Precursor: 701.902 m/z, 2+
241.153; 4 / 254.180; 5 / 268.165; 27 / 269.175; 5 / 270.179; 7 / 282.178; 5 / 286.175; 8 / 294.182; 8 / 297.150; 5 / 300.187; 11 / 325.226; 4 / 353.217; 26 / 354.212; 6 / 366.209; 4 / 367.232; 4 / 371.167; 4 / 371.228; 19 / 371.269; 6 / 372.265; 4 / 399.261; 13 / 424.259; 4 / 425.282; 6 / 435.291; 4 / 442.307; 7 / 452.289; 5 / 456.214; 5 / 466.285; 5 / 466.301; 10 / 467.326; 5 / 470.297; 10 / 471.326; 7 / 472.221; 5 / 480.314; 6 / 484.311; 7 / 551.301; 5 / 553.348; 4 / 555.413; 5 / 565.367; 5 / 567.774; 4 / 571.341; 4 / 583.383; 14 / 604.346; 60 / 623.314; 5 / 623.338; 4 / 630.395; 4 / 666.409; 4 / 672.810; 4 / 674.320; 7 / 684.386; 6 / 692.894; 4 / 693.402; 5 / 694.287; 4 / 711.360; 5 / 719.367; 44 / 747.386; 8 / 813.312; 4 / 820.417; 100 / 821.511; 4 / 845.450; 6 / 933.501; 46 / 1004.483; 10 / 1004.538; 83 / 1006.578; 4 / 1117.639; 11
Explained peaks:
268.165  b3-H2O
286.175  b3
294.182  y2
371.228  int. SVLA
399.261  b4
452.289  b5-H2O
470.297  b5
565.367  b6-H2O
583.383  b6
604.346  y6
666.409  b7-H2O
692.894  precursor-H2O++
719.367  y7
820.417  y8
933.501  y9
1004.538  y10
1117.639  y11
ID: VSVLALTDPAAAFK
Conf.: very high, 99%
Modifications: none
Formula: C65H107N15O19
Theoretical neutral mass: 1401.7868 Da
Share of listed intensity explained: 62%
Protein match: Oligosaccharide translocase/flippase (CCNA_00467, A0A0H3C5Y2)
Location: 271-284
Species: Caulobacter vibrioides
Order not shown by the fragments: V1-V3, P9-A12, F13-K14

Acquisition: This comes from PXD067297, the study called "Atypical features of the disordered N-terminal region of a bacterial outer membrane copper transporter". Sampled organism(s): Caulobacter vibrioides NA1000. Sample conditions: strain: NA1000; medium: PYE. The digesting enzyme was trypsin. MS used: timsTOF Pro.